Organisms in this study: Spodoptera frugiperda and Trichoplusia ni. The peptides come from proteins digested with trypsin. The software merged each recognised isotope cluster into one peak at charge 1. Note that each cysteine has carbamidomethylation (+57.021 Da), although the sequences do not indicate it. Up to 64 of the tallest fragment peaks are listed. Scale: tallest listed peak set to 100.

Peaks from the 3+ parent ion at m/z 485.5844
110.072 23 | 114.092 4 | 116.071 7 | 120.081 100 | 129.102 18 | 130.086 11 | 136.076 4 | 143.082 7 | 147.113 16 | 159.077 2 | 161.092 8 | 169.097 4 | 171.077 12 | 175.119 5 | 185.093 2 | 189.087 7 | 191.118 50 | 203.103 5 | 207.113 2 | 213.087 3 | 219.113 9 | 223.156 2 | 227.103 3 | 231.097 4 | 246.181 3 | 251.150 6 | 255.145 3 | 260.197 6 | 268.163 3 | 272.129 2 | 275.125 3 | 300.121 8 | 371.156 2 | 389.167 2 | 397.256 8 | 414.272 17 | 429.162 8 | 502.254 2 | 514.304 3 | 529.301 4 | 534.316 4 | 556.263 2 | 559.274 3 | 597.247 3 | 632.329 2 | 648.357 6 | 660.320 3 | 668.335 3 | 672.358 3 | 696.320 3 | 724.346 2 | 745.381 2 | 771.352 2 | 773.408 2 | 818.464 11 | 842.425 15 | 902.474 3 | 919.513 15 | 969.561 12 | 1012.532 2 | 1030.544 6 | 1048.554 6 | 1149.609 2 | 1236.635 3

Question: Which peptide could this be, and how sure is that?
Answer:
#1 AFSTETGLNHHLK 99%

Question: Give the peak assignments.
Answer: 110.072 (immonium H), 120.081 (immonium F), 129.102 (y1-H2O), 130.086 (y1-NH3), 147.113 (y1), 159.077 (TG internal), 161.092 (ST-CO internal), 171.077 (ST-H2O internal), 189.087 (ST internal), 191.118 (a2), 203.103 (TE-CO internal), 213.087 (TE-H2O internal), 219.113 (b2), 223.156 (HL-CO internal), 231.097 (TE internal), 251.150 (HL internal), 260.197 (y2), 275.125 (HH internal), 389.167 (NHH internal), 397.256 (y3), 502.254 (LNHH internal), 534.316 (y4), 648.357 (y5), 818.464 (y7), 919.513 (y8), 1030.544 (y9-H2O), 1048.554 (y9), 1149.609 (y10), 1236.635 (y11)

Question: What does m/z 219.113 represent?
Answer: The ion b2 accounts for m/z 219.113: the first 2 residues (AF), charge 1+.

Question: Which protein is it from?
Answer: Zinc finger protein 260 (LOC118275897, A0A9R0EQ52, Spodoptera frugiperda), residues 364 to 376 (shared; other genes: 1).

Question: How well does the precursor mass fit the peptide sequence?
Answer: Theory gives m/z 485.5844; the error is then 0.0 ppm.

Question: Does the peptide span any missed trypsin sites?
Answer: There are none.